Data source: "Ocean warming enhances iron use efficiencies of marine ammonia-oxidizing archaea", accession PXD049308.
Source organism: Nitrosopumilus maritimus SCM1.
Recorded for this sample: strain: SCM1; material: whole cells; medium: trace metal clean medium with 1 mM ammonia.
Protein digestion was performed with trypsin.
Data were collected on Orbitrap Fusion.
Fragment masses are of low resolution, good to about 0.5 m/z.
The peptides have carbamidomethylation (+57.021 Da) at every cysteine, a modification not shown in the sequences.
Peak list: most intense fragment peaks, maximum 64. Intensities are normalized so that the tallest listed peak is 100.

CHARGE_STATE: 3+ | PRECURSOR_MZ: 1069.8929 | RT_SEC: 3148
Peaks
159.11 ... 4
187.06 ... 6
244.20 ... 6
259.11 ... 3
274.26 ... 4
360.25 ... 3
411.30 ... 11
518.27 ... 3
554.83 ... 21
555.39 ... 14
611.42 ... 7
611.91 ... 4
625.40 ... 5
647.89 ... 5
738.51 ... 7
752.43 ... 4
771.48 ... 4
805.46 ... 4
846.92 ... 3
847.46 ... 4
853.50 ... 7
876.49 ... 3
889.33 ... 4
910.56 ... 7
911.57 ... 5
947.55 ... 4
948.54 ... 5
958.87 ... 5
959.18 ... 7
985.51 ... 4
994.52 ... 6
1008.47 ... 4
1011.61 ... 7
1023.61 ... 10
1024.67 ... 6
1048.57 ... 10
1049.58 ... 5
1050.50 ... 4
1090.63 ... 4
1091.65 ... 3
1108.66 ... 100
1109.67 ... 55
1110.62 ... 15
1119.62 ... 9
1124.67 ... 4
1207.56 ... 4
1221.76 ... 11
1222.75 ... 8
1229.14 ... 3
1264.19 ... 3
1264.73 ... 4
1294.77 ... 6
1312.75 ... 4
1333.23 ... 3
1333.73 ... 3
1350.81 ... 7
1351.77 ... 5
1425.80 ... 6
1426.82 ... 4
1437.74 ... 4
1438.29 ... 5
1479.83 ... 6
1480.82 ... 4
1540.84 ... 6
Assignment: SVFPIHATGITSTIDSTEELPTGDLTIHVR - secure, 99%
Molecular formula: C141H227N37O48
Matched intensity: 65%
Bond coverage: 18 of 29
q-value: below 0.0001
Protein: Uncharacterized protein (Nmar_1547, A9A4Y9)
Fragment annotation: 159.11 = a2 | 187.06 = b2 | 274.26 = y2 | 411.30 = y3 | 554.83 = y10 2+ | 611.42 = y11 2+ | 625.40 = y5 | 738.51 = y6 | 752.43 = b7 | 805.46 = b16-H2O 2+ | 948.54 = y17 2+ | 1011.61 = y9 | 1023.61 = b10 | 1024.67 = b10 isotope | 1108.66 = y10 | 1109.67 = y10 isotope | 1124.67 = b11 | 1221.76 = y11 | 1222.75 = y11 isotope | 1264.19 = y24 2+ | 1294.77 = b13-H2O | 1312.75 = b13 | 1350.81 = y12 | 1351.77 = y12 isotope | 1425.80 = b14 | 1426.82 = b14 isotope | 1437.74 = y27 2+ | 1479.83 = y13 | 1480.82 = y13 isotope | 1540.84 = b15